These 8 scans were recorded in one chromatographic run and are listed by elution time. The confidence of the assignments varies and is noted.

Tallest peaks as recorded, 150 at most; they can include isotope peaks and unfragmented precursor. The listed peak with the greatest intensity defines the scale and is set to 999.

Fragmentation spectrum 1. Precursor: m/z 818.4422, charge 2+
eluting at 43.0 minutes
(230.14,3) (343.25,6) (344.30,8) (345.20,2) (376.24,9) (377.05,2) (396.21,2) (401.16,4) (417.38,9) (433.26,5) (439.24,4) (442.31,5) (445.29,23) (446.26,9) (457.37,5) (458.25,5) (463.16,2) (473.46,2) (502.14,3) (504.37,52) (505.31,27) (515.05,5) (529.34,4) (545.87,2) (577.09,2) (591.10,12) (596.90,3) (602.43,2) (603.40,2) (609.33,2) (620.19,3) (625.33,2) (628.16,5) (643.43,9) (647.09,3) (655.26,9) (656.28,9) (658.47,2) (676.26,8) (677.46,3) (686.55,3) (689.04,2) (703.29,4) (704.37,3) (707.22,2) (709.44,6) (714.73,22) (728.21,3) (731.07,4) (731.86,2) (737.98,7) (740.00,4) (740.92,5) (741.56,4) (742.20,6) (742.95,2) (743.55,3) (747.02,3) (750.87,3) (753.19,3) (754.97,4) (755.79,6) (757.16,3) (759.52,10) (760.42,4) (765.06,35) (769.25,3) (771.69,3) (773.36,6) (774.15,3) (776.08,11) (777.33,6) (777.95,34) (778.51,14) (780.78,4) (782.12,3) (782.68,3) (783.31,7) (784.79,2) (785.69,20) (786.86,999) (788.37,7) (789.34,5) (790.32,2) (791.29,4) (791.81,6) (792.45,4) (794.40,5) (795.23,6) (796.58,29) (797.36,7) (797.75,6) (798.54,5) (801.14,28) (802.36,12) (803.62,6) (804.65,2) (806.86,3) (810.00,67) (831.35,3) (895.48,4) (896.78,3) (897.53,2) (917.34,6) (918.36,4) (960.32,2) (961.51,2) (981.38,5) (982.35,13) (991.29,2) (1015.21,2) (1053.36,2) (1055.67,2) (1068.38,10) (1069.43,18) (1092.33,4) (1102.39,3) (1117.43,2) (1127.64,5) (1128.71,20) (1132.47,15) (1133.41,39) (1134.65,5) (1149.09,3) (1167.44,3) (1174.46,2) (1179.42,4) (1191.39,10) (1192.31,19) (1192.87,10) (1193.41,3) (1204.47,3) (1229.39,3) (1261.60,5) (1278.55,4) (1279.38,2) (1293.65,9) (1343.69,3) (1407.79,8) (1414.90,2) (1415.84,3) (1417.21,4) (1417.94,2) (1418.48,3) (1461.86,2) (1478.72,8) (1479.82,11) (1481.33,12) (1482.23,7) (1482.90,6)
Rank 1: (+229.16)-NTPISAM(+15.99)GDAGK(+229.16) (tentative)
Labelled peaks: 504.37: y3; 445.29: b2; 796.58: b6-NH3; 446.26: b2 isotope

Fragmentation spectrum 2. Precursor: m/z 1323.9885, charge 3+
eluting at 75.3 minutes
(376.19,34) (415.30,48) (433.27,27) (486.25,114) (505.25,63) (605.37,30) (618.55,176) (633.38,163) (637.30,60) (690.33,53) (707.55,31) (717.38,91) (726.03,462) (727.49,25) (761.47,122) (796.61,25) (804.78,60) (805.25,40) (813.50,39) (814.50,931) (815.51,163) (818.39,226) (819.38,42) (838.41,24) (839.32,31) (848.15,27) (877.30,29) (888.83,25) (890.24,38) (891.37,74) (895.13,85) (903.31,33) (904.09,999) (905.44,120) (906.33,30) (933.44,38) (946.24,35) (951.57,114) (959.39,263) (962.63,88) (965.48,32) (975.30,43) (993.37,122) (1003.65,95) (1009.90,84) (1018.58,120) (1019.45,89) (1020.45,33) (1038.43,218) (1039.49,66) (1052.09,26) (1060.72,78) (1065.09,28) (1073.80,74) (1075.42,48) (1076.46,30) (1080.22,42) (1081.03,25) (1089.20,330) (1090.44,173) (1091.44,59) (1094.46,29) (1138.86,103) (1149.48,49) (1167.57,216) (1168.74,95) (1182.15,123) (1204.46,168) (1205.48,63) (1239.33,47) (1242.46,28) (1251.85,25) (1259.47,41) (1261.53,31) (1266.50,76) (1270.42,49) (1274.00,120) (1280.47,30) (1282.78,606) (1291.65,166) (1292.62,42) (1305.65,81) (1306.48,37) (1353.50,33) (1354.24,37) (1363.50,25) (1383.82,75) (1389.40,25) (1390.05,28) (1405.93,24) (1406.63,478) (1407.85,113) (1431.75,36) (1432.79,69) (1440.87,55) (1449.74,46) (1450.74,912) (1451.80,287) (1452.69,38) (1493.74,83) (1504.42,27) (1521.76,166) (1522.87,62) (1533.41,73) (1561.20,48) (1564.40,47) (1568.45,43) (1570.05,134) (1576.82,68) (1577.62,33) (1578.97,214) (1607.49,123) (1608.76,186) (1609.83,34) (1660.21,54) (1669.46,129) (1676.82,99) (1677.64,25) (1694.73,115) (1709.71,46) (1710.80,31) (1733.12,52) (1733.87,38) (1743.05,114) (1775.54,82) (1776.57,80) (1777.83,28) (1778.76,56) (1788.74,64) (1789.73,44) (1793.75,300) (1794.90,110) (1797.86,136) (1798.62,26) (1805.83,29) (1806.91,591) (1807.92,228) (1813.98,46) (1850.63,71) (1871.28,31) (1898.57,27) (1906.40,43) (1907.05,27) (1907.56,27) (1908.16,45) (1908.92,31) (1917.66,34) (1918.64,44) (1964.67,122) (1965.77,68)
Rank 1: (+229.16)-NAAFGQSGGANSDSNSVGNAQPTSAPSVESHPVLEK(+229.16) (confident)
PTMs: a TMT 6/10/11-plex tag on the N-terminus and a TMT 6/10/11-plex tag on K36 | Cleavages seen: 32 of 35 | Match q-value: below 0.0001 | Species: Mus musculus
Labelled peaks: 376.19: y1; 505.25: y2; 618.55: y3; 717.38: y4; 814.50: y5; 951.57: y6; 1038.43: y7; 1167.57: y8; 1450.74: y11; 726.03: y11(2+); 1521.76: y12; 761.47: y12(2+); 1608.76: y13; 1709.71: y14; 1806.91: y15; 904.09: y15(2+); 1060.72: y18(2+); 1089.20: y19(2+); 1138.86: y20(2+); 1182.15: y21(2+); 1282.78: y23(2+); 1383.82: y25(2+); 1440.87: y26(2+); 1533.41: y29(2+); 1576.82: y30(2+); 1669.46: y32(2+); 1743.05: y33(2+); 1813.98: y35(2+); 415.30: b2; 486.25: b3; 633.38: b4; 690.33: b5; 818.39: b6; 905.44: b7; 962.63: b8; 1204.46: b11; 1291.65: b12; 1406.63: b13; 1493.74: b14; 1607.49: b15; 1694.73: b16; 1793.75: b17; 1964.67: b19; 1018.58: b20(2+); 1578.97: b31(2+); 1797.86: b35(2+); 1003.65: y17(2+) or y28(3+); 1676.82: b33(2+) or b16-H2O; 815.51: y5 isotope; 819.38: b6 isotope; 906.33: b7 isotope; 1039.49: y7 isotope; 1168.74: y8 isotope; 1205.48: b11 isotope; 1292.62: b12 isotope; 1451.80: y11 isotope; 1522.87: y12 isotope; 1609.83: y13 isotope; 1710.80: y14 isotope; 1794.90: b17 isotope; 1807.92: y15 isotope; 1965.77: b19 isotope

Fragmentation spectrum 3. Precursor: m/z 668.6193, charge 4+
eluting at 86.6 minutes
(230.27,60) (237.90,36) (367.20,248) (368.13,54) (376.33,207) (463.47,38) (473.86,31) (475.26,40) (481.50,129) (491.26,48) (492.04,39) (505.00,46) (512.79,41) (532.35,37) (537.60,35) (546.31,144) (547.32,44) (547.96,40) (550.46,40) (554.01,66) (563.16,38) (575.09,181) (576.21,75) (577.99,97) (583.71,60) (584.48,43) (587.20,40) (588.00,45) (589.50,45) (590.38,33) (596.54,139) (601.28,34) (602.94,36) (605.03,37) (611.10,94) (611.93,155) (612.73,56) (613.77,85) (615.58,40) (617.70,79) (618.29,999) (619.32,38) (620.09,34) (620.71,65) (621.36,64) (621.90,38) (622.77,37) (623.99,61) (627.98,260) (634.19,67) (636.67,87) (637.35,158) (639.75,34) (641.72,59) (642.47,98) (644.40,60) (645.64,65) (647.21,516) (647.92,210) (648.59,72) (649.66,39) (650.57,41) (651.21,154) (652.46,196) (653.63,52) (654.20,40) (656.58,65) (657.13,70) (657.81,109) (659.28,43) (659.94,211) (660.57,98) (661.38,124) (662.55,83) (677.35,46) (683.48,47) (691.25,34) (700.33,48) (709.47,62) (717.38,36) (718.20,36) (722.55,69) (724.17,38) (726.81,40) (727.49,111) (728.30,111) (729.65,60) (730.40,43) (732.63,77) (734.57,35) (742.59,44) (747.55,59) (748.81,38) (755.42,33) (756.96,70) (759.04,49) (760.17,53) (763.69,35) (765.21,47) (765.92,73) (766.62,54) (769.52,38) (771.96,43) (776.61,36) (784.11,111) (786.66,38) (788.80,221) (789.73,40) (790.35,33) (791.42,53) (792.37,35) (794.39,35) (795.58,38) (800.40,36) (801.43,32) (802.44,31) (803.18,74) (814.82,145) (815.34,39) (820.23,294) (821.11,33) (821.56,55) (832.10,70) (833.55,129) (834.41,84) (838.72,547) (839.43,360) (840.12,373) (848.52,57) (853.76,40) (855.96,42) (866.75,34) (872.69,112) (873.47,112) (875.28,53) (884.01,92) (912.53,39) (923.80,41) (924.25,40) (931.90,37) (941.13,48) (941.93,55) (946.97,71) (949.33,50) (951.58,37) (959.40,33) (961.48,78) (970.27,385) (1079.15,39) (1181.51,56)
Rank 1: (+229.16)-SC(+57.02)TLEERIEFSELDK(+229.16)K(+229.16) (confident)
PTMs: a TMT 6/10/11-plex tag on the N-terminus, carbamidomethylation on C2, a TMT 6/10/11-plex tag on K15 and a TMT 6/10/11-plex tag on K16 | Cleavages seen: 9 of 15 | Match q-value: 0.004 | Species: Mus musculus
Labelled peaks: 376.33: y1; 367.20: y2(2+); 848.52: y3; 481.50: y4(2+); 727.49: y8(2+); 784.11: y9(2+); 575.09: y10(3+); 618.29: y11(3+); 661.38: y12(3+); 820.23: b5; 970.27: b14(2+); 821.11: b5 isotope

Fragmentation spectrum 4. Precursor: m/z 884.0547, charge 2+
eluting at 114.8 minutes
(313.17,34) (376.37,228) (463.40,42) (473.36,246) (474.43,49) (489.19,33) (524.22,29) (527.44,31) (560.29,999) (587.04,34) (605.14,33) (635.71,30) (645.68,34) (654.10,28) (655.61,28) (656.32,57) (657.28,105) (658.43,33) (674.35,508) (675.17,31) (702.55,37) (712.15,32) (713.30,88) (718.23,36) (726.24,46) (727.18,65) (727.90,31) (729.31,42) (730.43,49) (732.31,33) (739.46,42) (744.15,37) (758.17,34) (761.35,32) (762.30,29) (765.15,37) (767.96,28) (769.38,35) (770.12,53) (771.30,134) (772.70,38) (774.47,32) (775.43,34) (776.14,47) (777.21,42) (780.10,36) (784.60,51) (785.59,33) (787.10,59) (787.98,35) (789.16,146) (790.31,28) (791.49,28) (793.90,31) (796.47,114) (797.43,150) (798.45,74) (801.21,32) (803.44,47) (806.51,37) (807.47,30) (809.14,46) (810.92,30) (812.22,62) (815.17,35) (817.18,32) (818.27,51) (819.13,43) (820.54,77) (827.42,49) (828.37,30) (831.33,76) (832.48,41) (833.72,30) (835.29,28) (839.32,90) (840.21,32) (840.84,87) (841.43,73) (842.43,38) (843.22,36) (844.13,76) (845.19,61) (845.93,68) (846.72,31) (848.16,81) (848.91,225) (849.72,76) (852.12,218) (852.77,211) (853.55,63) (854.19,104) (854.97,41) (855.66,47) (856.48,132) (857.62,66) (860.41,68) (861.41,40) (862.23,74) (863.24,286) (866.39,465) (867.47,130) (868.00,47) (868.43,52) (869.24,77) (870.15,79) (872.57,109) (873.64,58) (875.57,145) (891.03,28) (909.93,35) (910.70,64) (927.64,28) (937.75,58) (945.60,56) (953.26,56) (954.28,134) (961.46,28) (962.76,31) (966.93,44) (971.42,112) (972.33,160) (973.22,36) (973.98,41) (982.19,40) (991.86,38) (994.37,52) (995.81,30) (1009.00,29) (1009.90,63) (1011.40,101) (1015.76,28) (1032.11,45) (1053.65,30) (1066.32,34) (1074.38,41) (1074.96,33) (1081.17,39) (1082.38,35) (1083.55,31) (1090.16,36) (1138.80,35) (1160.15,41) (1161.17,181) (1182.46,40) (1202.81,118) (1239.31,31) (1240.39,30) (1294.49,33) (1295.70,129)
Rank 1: (+229.16)-VVVEDTVPIIPK(+229.16) (fairly confident)
PTMs: a TMT 6/10/11-plex tag on the N-terminus and a TMT 6/10/11-plex tag on K12 | Cleavages seen: 7 of 11 | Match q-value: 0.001 | Species: Mus musculus
Labelled peaks: 376.37: y1; 473.36: y2; 796.47: y5; 527.44: b3; 656.32: b4; 771.30: b5; 872.57: b6; 971.42: b7; 474.43: y2 isotope; 873.64: b6 isotope

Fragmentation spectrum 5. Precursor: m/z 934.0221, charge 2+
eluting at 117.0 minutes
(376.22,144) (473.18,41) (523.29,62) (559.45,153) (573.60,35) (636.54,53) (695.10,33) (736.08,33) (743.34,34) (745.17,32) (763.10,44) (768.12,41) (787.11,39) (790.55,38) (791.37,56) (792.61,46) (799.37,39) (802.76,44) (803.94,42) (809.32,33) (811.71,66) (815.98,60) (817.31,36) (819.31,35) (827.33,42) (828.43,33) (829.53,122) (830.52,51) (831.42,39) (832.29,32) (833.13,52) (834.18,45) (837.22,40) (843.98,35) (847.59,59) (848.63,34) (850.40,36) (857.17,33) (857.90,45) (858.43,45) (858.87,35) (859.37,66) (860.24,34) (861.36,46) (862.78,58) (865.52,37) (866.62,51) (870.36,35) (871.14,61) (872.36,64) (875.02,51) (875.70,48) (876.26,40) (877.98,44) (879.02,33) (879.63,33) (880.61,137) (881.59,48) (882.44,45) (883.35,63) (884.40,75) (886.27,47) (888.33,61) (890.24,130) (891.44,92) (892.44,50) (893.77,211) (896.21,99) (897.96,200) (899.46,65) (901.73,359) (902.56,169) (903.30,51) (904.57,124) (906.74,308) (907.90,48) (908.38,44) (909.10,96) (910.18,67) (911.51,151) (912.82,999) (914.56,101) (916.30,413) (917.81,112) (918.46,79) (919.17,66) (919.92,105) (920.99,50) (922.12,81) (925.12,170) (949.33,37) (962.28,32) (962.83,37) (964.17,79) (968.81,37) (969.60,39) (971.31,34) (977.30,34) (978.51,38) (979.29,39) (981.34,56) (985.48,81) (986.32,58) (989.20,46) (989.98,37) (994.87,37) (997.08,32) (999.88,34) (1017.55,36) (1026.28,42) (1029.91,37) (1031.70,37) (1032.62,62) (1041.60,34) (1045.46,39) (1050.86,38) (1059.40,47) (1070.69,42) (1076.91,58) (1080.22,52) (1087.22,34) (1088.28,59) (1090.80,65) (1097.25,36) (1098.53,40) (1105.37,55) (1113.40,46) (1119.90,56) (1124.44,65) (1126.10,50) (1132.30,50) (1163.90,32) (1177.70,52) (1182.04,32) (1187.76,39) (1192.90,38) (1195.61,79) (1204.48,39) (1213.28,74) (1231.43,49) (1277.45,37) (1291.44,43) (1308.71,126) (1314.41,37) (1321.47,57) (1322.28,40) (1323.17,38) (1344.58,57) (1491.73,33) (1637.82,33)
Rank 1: (+229.16)-DVDLAC(+57.02)QTVLFK(+229.16) (fairly confident)
PTMs: a TMT 6/10/11-plex tag on the N-terminus, carbamidomethylation on C6 and a TMT 6/10/11-plex tag on K12 | Cleavages seen: 6 of 11 | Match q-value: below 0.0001 | Species: Mus musculus
Labelled peaks: 376.22: y1; 523.29: y2; 636.54: y3; 1195.61: y8; 1308.71: y9; 559.45: b3; 743.34: b5; 1344.58: b10; 1491.73: b11; 925.12: parent-H2O(2+)

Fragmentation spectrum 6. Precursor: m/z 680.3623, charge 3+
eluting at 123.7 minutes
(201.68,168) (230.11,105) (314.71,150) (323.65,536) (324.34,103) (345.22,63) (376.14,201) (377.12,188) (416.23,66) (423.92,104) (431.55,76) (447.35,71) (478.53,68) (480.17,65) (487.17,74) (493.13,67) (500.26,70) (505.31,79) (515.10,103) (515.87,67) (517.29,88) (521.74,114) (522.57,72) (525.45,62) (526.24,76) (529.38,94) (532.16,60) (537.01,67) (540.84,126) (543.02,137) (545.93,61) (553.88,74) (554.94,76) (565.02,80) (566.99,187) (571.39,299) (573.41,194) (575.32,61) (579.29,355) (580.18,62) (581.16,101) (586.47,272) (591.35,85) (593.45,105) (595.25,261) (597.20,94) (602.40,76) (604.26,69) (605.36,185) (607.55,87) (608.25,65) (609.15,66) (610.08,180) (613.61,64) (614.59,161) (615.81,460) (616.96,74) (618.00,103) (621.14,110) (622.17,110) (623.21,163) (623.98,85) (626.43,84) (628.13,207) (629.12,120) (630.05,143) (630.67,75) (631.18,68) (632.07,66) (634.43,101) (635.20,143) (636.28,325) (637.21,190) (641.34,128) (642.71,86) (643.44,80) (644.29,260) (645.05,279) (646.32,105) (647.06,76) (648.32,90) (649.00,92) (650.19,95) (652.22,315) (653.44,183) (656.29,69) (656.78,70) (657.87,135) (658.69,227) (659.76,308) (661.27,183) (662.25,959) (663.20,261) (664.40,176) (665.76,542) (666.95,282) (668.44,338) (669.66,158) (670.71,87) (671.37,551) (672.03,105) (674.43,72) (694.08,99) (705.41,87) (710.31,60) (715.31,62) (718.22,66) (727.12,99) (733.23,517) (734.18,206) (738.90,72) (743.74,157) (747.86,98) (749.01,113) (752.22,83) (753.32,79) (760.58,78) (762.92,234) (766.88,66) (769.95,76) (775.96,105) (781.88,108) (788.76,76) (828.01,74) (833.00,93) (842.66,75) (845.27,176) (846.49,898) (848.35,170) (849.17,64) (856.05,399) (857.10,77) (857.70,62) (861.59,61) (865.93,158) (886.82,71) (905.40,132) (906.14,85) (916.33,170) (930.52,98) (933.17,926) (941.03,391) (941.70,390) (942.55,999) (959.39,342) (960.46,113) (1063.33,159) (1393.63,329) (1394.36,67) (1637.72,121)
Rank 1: (+229.16)-VGEAFIIFATDEDARR (confident)
PTMs: a TMT 6/10/11-plex tag on the N-terminus | Cleavages seen: 11 of 15 | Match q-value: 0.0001
Labelled peaks: 201.68: y3(2+); 517.29: y4; 646.32: y5; 323.65: y5(2+); 431.55: y7(2+); 540.84: y9(2+); 597.20: y10(2+); 727.12: y12(2+); 762.92: y13(2+); 856.05: y15(2+); 515.10: b3; 733.23: b5; 846.49: b6; 959.39: b7; 553.88: b8(2+); 1393.63: b11; 1637.72: b13; 628.13: y5-H2O; 845.27: y7-NH3; 715.31: b5-H2O; 487.17: a3; 933.17: y8 or b15(2+); 674.43: parent-H2O(3+); 734.18: b5 isotope; 960.46: b7 isotope

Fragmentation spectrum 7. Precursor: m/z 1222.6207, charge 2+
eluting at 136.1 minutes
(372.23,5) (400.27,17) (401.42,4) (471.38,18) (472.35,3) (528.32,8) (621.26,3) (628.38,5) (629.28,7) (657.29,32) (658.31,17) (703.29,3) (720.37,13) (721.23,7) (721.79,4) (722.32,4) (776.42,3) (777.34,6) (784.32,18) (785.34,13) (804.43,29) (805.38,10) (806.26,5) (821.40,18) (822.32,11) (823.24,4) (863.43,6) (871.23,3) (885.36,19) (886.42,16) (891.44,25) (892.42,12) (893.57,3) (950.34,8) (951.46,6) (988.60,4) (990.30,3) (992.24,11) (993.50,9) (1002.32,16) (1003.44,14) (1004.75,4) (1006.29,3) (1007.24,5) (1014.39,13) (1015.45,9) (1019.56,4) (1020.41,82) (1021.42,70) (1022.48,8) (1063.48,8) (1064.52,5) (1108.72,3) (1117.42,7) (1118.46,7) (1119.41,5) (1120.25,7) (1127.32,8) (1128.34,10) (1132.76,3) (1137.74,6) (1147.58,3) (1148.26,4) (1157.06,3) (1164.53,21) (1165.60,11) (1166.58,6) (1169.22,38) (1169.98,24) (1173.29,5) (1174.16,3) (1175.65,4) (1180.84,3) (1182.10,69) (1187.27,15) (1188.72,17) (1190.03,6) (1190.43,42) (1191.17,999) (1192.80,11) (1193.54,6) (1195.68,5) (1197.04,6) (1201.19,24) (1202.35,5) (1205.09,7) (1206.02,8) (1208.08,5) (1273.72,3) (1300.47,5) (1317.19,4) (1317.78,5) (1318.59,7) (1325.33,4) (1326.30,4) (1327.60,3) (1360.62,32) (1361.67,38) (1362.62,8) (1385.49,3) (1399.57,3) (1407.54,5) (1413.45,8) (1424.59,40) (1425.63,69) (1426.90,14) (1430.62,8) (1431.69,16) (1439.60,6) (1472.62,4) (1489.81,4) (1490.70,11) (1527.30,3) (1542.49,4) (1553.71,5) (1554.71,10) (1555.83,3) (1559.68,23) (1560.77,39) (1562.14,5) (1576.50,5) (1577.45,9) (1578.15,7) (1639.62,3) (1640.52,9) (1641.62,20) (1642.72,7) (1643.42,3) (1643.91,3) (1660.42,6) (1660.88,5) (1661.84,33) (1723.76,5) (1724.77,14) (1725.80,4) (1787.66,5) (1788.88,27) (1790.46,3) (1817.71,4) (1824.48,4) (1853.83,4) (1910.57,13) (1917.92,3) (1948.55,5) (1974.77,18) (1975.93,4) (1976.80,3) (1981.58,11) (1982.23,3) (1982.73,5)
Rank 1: (+229.16)-AVAGEFSEPVTLETPAFM(+15.99)FR (fairly confident)
PTMs: a TMT 6/10/11-plex tag on the N-terminus and oxidation on M18 | Cleavages seen: 5 of 19 | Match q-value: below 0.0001 | Species: Mus musculus
Labelled peaks: 1424.59: y12; 657.29: b5; 804.43: b6; 891.44: b7; 1020.41: b8; 1559.68: b13; 658.31: b5 isotope; 805.38: b6 isotope; 892.42: b7 isotope

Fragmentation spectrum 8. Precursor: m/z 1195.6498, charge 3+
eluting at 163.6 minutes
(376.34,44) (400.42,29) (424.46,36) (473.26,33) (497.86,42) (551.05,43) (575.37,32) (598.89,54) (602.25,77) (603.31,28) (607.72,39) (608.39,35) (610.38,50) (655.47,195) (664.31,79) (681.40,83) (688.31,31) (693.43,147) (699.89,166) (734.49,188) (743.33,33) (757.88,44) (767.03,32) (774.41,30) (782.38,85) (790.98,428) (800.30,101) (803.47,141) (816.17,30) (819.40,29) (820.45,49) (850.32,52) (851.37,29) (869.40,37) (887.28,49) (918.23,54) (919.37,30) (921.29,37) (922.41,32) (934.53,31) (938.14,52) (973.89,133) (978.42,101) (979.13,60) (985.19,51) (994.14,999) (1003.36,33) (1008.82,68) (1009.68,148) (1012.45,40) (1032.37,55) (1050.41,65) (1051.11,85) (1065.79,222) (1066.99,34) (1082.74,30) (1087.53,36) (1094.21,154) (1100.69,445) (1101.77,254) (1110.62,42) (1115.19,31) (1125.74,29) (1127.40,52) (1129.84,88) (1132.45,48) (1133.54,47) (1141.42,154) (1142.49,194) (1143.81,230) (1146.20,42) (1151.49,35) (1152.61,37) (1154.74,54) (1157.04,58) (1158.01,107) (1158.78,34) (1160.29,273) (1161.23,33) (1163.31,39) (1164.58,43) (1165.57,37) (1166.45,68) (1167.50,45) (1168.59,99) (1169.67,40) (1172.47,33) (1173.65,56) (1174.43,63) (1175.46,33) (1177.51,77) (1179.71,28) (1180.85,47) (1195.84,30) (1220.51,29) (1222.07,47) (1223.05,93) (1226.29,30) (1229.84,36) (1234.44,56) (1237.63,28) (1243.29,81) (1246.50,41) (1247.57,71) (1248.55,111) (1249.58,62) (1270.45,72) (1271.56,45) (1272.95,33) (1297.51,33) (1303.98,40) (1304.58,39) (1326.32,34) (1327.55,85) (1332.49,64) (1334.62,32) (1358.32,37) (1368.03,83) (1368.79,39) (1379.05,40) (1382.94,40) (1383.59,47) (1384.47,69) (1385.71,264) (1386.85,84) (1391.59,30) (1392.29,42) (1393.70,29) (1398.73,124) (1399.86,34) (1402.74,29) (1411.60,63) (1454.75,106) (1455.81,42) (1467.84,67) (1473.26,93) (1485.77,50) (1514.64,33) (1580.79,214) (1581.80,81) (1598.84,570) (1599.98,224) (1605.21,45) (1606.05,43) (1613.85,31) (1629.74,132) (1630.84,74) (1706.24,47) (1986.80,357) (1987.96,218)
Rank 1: (+229.16)-VAPLATTEDSLASIPFIDEPTSPSIDLQAK(+229.16) (confident)
PTMs: a TMT 6/10/11-plex tag on the N-terminus and a TMT 6/10/11-plex tag on K30 | Cleavages seen: 13 of 29 | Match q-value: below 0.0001 | Species: Mus musculus
Labelled peaks: 575.37: y3; 803.47: y5; 1385.71: y11; 693.43: y11(2+); 1629.74: y13; 994.14: y16(2+); 1094.21: y18(2+); 1129.84: y19(2+); 610.38: b4; 681.40: b5; 782.38: b6; 1012.45: b8; 1327.55: b11; 1398.73: b12; 699.89: b12(2+); 1485.77: b13; 1598.84: b14; 978.42: b17(2+); 1243.29: b22(2+); 1580.79: b14-H2O; 1100.69: y8 or b19(2+); 1386.85: y11 isotope; 1399.86: b12 isotope; 1581.80: b14-H2O isotope; 1599.98: b14 isotope; 1630.84: y13 isotope

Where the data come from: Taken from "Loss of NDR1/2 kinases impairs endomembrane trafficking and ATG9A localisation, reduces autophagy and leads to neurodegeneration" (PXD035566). In terms of species, the sample is from Mus musculus. The study asks how loss of the kinases NDR1 and NDR2 in neurons affects brain proteostasis, endocytosis and autophagy. Hippocampi from five neuron-specific Ndr1/2 double knockout mice and five control littermates at postnatal day 20 were TMT 10-plex labelled and analysed for total proteome and phosphoproteome. Only two runs are deposited: one high-pH fraction of the total proteome acquired with two fragmentation methods. Sample conditions: strain: C57BL/6J background; material: hippocampus; time: postnatal day 20; extract: total proteome (phospho-enrichment flow-through), high-pH reversed-phase fraction; tmt mix: 5 control and 5 Ndr1/2 double knockout hippocampi; fraction: high-pH fraction 4. The sample was digested using trypsin. These are CID spectra acquired on Orbitrap Eclipse. Fragment m/z values are accurate only to about 0.5.